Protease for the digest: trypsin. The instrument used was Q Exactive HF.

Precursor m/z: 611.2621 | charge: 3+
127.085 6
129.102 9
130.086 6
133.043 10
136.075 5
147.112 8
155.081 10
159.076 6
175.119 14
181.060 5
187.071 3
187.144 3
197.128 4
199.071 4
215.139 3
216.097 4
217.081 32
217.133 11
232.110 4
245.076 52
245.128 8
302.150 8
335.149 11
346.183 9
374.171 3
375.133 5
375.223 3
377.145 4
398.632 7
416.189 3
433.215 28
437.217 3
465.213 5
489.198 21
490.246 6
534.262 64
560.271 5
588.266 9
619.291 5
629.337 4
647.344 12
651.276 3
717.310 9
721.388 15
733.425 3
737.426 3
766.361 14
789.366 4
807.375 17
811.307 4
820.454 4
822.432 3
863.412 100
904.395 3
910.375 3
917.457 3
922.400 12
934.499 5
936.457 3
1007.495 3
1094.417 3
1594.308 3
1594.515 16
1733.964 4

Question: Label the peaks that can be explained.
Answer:
175.119 → y1
346.183 → y3
433.215 → y4
534.262 → y5
647.344 → y6
807.375 → y7
922.400 → y8
155.081 → b2
302.150 → b3
465.213 → b4
651.276 → b6
811.307 → b7
910.375 → b8
416.189 → y4-NH3
629.337 → y6-H2O
789.366 → y7-H2O
904.395 → y8-H2O
127.085 → a2
437.217 → a4
375.133 → internal C[Carbamidomethyl]VD
133.043 → C(cam) immonium
136.075 → Y immonium

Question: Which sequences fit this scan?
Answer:
  GPFYGEC[Carbamidomethyl]VDC[Carbamidomethyl]LTSGNR 99%
Likely co-fragmented peptide: DEIPFEDVEK (2+), giving y1 147.112, b2 245.076, y3 375.223, y5 619.291, y6 766.361, y7 863.412